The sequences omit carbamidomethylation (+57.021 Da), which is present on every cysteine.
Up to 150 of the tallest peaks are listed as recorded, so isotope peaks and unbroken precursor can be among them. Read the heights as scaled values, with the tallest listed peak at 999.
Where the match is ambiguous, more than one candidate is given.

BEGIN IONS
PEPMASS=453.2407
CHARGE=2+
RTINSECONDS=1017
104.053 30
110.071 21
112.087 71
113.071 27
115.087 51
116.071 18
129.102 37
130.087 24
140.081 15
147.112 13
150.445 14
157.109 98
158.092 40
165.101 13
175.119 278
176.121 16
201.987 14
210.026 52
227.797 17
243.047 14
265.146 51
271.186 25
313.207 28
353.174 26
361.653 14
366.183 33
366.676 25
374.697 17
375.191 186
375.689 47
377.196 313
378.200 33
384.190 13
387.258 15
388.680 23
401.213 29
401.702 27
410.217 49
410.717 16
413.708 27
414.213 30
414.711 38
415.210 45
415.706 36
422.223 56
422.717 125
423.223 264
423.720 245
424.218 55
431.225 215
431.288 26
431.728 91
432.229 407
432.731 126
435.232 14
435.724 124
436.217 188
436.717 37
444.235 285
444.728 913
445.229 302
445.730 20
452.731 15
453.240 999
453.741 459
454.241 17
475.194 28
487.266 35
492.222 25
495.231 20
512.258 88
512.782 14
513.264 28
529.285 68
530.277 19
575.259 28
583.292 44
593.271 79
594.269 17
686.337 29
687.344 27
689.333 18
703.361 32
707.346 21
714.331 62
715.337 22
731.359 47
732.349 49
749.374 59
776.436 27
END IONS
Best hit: RRTDAMR
Confidence in the match: 99%
Intensity explained: 62%
Cleavages seen: 5 of 6
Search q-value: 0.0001
From protein: Titin (Ttn, A2ASS6)
Residues: 33466-33472
Species: Mus musculus
Precursor neutral mass: 904.467 Da
Order not fixed by the main ion series: A5-M6
Matched peaks: 104.053 imm M, 112.087 imm R-NH3, 157.109 y1-H2O, 158.092 y1-NH3, 175.119 y1, 176.121 y1+i, 265.146 b4²⁺, 313.207 b2, 366.183 b6²⁺, 366.676 y6-NH3²⁺, 375.191 y6²⁺, 375.689 y6²⁺+i, 377.196 y3, 378.200 y3+i, 444.235 precursor-H2O²⁺, 444.728 precursor-NH3²⁺, 445.229 precursor-NH3²⁺+i, 445.730 precursor-NH3²⁺+2i, 453.240 precursor²⁺, 453.741 precursor²⁺+i, 454.241 precursor²⁺+2i, 475.194 y4-NH3, 492.222 y4, 512.258 b4-NH3, 513.264 b4-NH3+i, 529.285 b4, 575.259 y5-H2O, 583.292 b5-NH3, 593.271 y5, 594.269 y5+i, 714.331 b6-NH3, 715.337 b6-NH3+i, 731.359 b6, 732.349 y6-NH3, 749.374 y6

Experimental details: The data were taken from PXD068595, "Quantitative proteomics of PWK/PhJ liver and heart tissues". This one is from Mus musculus. Sample details: strain: PWK/PhJ; material: heart. Peptides were produced with trypsin as the protease. Instrument used: Orbitrap Exploris 480. Fragmentation used: HCD.